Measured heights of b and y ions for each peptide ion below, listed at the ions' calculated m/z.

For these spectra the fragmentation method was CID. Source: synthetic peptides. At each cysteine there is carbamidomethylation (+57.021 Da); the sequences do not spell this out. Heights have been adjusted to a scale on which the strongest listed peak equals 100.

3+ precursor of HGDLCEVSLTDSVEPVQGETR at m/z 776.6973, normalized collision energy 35
```text
276.167 / 4 [y2]
345.182 / 1 [y6^2]
393.709 / 21 [y7^2]
405.209 / 2 [y3]
423.199 / 1 [b4]
449.690 / 4 [b8^2]
458.230 / 12 [y8^2]
462.231 / 13 [y4]
506.232 / 2 [b9^2]
507.764 / 4 [y9^2]
551.280 / 4 [y10^2]
556.756 / 17 [b10^2]
583.229 / 4 [b5]
590.289 / 16 [y5]
608.794 / 1 [y11^2]
614.269 / 6 [b11^2]
657.785 / 23 [b12^2]
659.318 / 5 [y12^2]
689.358 / 17 [y6]
707.319 / 30 [b13^2]
712.272 / 6 [b6]
715.860 / 7 [y13^2]
759.376 / 22 [y14^2]
786.410 / 89 [y7]
808.910 / 2 [y15^2]
811.340 / 29 [b7]
820.367 / 1 [b15^2]
869.901 / 10 [b16^2]
898.372 / 9 [b8]
915.453 / 100 [y8]
933.931 / 21 [b17^2]
953.447 / 2 [y17^2]
962.441 / 5 [b18^2]
1011.456 / 11 [b9]
1014.521 / 10 [y9]
1026.963 / 17 [b19^2]
1077.486 / 10 [b20^2]
1101.553 / 4 [y10]
1112.504 / 6 [b10]
1216.580 / 5 [y11]
1227.531 / 5 [b11]
1314.563 / 4 [b12]
1317.628 / 4 [y12]
1413.631 / 11 [b13]
1542.674 / 10 [b14]
```

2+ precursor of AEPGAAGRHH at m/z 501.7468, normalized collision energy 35
```text
156.077 / 2 [y1]
201.087 / 1 [b2]
401.707 / 100 [y8^2]
424.212 / 9 [b9^2]
426.198 / 1 [b5]
466.228 / 10 [y9^2]
577.295 / 2 [y5]
648.332 / 2 [y6]
802.407 / 3 [y8]
847.417 / 5 [b9]
```

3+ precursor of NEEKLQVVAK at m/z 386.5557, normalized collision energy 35
```text
208.647 / 2 [y4^2]
218.150 / 4 [y2]
244.093 / 18 [b2]
272.676 / 2 [y5^2]
317.218 / 16 [y3]
393.266 / 10 [y7^2]
416.287 / 20 [y4]
457.787 / 100 [y8^2]
522.308 / 14 [y9^2]
544.345 / 4 [y5]
657.429 / 2 [y6]
```

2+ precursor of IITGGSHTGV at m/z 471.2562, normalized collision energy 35
```text
227.175 / 32 [b2]
276.155 / 1 [y3]
328.223 / 8 [b3]
358.172 / 6 [y8^2]
385.245 / 1 [b4]
412.717 / 1 [b9^2]
413.214 / 3 [y4]
414.714 / 1 [y9^2]
557.268 / 4 [y6]
614.289 / 12 [y7]
666.357 / 2 [b7]
715.337 / 100 [y8]
824.426 / 2 [b9]
828.421 / 1 [y9]
```

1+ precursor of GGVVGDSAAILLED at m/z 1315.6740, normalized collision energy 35
```text
485.235 / 2 [b6]
572.267 / 1 [b7]
602.340 / 2 [y5]
643.305 / 2 [b8]
673.377 / 1 [y6]
714.342 / 12 [b9]
744.414 / 1 [y7]
827.426 / 58 [b10]
831.446 / 2 [y8]
940.510 / 81 [b11]
946.473 / 1 [y9]
1003.494 / 3 [y10]
1053.594 / 88 [b12]
1102.563 / 4 [y11]
1182.636 / 100 [b13]
```

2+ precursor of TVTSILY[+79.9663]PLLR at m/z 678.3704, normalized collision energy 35
```text
201.123 / 2 [b2]
302.171 / 5 [b3]
371.188 / 7 [y5^2]
389.203 / 2 [b4]
427.730 / 1 [y6^2]
484.272 / 37 [y7^2]
498.340 / 39 [y4]
502.287 / 13 [b5]
527.788 / 2 [y8^2]
578.312 / 76 [y9^2]
615.371 / 10 [b6]
741.370 / 57 [y5]
854.454 / 100 [y6]
858.401 / 12 [b7]
967.538 / 14 [y7]
1054.570 / 13 [y8]
1155.617 / 11 [y9]
1181.622 / 2 [b10]
```

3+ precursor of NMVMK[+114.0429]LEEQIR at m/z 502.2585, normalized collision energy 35
```text
175.119 / 3 [y1]
246.091 / 16 [b2]
288.203 / 4 [y2]
337.677 / 2 [y5^2]
345.159 / 17 [b3]
394.219 / 5 [y6^2]
416.262 / 6 [y3]
476.200 / 4 [b4]
480.736 / 6 [b7^2]
515.288 / 11 [y7^2]
545.304 / 17 [y4]
580.808 / 43 [y8^2]
609.286 / 1 [b9^2]
630.342 / 100 [y9^2]
674.347 / 10 [y5]
695.863 / 5 [y10^2]
718.337 / 2 [b5]
787.431 / 3 [y6]
831.422 / 1 [b6]
```